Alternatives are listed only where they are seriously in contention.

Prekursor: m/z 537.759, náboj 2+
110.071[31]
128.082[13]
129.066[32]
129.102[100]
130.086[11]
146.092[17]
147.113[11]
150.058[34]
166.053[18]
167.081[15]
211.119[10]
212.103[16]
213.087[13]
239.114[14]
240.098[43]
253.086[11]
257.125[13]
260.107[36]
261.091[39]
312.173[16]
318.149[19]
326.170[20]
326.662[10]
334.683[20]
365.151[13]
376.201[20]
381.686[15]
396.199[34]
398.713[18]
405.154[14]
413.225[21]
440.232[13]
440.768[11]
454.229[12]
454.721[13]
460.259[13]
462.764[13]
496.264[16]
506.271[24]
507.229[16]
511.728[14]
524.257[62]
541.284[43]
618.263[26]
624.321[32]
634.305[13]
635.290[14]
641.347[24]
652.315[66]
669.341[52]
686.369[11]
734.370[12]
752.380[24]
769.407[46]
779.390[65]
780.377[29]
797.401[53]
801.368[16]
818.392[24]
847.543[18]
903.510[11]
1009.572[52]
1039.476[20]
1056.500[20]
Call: QQRQQQQM
Certainty: firm, 99%
Cleavages seen: 6 of 7 | From protein: Plectin (PLEC, Q15149) | Position in protein: 2671-2678 | Neutral mass: 1073.503 Da | Order not shown by the fragments: none
What each peak is:
m/z 150.058: y1
m/z 239.114: b2-H2O
m/z 240.098: b2-NH3
m/z 257.125: b2
m/z 260.107: y2-H2O
m/z 261.091: y2-NH3
m/z 326.170: b5-H2O++
m/z 326.662: b5-NH3++
m/z 396.199: b3-NH3
m/z 413.225: b3
m/z 454.229: b7-H2O++
m/z 454.721: b7-NH3++
m/z 524.257: b4-NH3
m/z 541.284: b4
m/z 641.347: a5
m/z 652.315: b5-NH3
m/z 669.341: b5
m/z 769.407: a6
m/z 779.390: b6-H2O
m/z 780.377: b6-NH3
m/z 797.401: b6
m/z 801.368: y6-NH3
m/z 818.392: y6

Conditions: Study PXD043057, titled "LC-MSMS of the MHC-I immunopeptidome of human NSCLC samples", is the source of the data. Sample species: Homo sapiens. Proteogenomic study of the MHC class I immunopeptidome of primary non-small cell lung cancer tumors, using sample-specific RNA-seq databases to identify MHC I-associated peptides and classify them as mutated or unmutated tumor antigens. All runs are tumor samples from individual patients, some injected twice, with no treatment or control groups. Conditions of this sample: material: lung tumor tissue; clinical group: non-small cell lung carcinoma; extract: MHC class I immunoprecipitation (W6/32), eluted peptides. Keep in mind that nobody digested this sample with a protease before measuring it. Note that the instrument was orbitrap.